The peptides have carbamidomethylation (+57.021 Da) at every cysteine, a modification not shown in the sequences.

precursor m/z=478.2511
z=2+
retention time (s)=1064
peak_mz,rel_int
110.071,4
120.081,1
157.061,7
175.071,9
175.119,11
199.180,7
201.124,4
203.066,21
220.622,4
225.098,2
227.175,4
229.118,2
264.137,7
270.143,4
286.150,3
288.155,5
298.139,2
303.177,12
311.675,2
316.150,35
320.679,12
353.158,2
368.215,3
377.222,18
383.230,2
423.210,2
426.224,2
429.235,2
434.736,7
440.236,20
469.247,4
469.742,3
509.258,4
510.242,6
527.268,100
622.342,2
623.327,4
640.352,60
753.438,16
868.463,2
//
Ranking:
  SDLLSHQR 99%
Molecular formula: C39H66N14O14; Intensity explained: 96%; Residues the ladder does not order: none
Peak assignments: {"immonium H": 110.07, "a2": 175.07, "y1": 175.12, "int LL-CO": 199.18, "int LS": 201.12, "b2": 203.07, "int SH": 225.10, "int LL": 227.18, "int DL": 229.12, "y4(2+)": 264.14, "y2-NH3": 286.15, "a3": 288.16, "b3-H2O": 298.14, "y2": 303.18, "y5-H2O(2+)": 311.68, "b3": 316.15, "y5(2+)": 320.68, "int SHQ": 353.16, "y6-H2O(2+)": 368.22, "y6(2+)": 377.22, "y3-NH3": 423.21, "y7-NH3(2+)": 426.22, "b4": 429.24, "y7(2+)": 434.74, "y3": 440.24, "precursor-H2O(2+)": 469.25, "precursor-NH3(2+)": 469.74, "y4-H2O": 509.26, "y4-NH3": 510.24, "y4": 527.27, "y5-H2O": 622.34, "y5-NH3": 623.33, "y5": 640.35, "y6": 753.44, "y7": 868.46}

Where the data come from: Conditions of this sample: run type: standard. Fragmentation mode: HCD. The sample consists of synthetic peptides.